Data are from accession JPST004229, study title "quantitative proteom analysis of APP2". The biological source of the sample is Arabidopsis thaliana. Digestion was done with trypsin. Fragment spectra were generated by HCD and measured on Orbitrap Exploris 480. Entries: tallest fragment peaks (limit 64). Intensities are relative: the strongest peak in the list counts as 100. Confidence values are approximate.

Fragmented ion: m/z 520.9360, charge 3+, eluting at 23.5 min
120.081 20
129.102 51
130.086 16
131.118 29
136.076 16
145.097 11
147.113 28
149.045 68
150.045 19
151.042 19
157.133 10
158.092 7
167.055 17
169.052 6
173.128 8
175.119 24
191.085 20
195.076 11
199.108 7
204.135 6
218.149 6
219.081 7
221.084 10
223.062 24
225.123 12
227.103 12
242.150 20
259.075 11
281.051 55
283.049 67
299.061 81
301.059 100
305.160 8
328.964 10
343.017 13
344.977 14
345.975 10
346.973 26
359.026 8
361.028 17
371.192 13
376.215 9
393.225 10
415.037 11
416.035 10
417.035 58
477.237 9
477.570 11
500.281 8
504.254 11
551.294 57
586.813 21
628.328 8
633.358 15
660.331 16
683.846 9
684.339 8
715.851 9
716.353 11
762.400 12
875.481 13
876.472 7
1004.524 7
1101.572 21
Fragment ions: 147.113 [y(1)]; 218.149 [y(2)]; 376.215 [y(4)]; 633.358 [y(6)]; 762.400 [y(7)]; 875.481 [y(8)]; 1004.524 [y(9)]; 1101.572 [y(10)]; 551.294 [y(10)^2]; 586.813 [y(11)^2]; 660.331 [y(12)^2]; 242.150 [b(2)]; 129.102 [y(1)-H2O]; 130.086 [y(1)-NH3]; 628.328 [y(12)-CH4SO^2]; 715.851 [y(13)-NH3^2]; 225.123 [b(2)-NH3]; 716.353 [y(13)-NH3^2 isotope]
Best match: LQM(+15.99)APELEKETGAK (confident)
Mods: oxidation on M3; Calculated mass: 1559.7865 Da; Precursor mass error: -0.2 ppm; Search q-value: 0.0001; Precursor neutral mass: 1559.786 Da